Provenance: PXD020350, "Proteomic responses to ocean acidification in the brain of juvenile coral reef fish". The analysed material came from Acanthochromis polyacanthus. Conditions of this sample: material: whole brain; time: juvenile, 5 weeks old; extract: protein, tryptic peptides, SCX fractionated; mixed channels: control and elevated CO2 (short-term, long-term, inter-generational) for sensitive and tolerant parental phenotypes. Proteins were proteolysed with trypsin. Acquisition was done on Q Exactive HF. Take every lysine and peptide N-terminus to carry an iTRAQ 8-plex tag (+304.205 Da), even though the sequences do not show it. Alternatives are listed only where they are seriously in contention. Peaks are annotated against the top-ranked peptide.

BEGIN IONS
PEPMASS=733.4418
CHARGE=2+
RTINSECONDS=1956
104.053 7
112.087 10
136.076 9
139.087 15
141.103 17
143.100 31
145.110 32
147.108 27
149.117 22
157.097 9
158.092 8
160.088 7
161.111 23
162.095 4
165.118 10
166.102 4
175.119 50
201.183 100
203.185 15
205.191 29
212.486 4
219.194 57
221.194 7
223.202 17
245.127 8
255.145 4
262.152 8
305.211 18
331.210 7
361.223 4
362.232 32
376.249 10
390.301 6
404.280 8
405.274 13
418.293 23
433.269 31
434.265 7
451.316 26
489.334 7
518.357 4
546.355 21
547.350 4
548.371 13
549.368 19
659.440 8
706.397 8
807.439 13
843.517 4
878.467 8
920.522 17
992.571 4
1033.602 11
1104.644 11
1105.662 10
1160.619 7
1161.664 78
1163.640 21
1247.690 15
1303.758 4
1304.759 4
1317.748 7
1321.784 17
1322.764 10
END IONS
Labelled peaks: y1 (175.119), y2 (262.152), y3 (361.223), y6 (706.397), y7 (807.439), y8 (920.522), y9 (1033.602), y10 (1104.644), b1 (362.232), b2 (433.269), b3 (546.355), b4 (659.440), b7 (992.571), b8 (1105.662), y1-NH3 (158.092), y2-NH3 (245.127), b6-H2O (843.517), a2 (405.274), a3 (518.357), imm. M (104.053), imm. R-NH3 (112.087), cleaved tag (305.211)
Matches:
#1 GAILTTMLVSR, probability 0.99
Mods: only the fixed ones
Precursor error: +3.4 ppm
Stretches of unproven order: T6-M7